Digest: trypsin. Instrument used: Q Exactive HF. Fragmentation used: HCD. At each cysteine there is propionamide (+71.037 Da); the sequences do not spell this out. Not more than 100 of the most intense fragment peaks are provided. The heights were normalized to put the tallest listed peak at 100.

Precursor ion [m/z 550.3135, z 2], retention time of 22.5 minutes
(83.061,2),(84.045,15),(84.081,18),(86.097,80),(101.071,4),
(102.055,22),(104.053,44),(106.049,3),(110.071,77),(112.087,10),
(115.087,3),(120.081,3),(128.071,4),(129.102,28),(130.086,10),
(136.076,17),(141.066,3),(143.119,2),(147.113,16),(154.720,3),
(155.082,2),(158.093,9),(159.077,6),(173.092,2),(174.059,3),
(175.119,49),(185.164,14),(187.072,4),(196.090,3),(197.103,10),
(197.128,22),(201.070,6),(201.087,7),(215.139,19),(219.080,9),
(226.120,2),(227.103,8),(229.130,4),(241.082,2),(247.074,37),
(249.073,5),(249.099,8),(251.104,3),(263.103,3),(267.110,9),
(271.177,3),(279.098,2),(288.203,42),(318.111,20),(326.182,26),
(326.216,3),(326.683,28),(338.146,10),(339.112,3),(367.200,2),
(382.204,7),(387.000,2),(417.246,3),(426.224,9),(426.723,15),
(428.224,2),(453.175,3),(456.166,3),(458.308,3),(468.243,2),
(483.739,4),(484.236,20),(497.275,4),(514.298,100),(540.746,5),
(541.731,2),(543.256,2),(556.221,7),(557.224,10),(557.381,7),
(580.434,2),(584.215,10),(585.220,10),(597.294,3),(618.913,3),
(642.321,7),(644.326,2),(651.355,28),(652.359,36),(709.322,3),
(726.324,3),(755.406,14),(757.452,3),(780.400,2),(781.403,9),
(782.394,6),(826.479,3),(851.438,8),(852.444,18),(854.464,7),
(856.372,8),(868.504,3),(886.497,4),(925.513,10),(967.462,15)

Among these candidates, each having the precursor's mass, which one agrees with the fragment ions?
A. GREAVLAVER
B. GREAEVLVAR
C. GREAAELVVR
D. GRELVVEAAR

Choose B, GREAEVLVAR.

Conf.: firm, 99%
Fragment ions: y1 +R at 175.119, y4 +LVA at 458.308, y5 +V at 557.381, y7 +AE at 757.452, y8 +E at 886.497, b5 at 543.256, b6 +V at 642.321, b7 +L at 755.406, b8 +V at 854.464, b9 +A at 925.513, y1-NH3 at 158.093, y2-NH3 at 229.130, y8-H2O at 868.504, b2-NH3 at 197.103, a8 at 826.479, immonium E-H2O at 84.045, immonium L/I at 86.097, immonium E at 102.055, immonium R-NH3 at 112.087
Likely also present: MDAEHPELR [z=2] - b2 at 247.074, y2 at 288.203, b3 at 318.111, y3 at 417.246, y4 at 514.298, b5 at 584.215, y5 at 651.355, y6 at 780.400, y7 at 851.438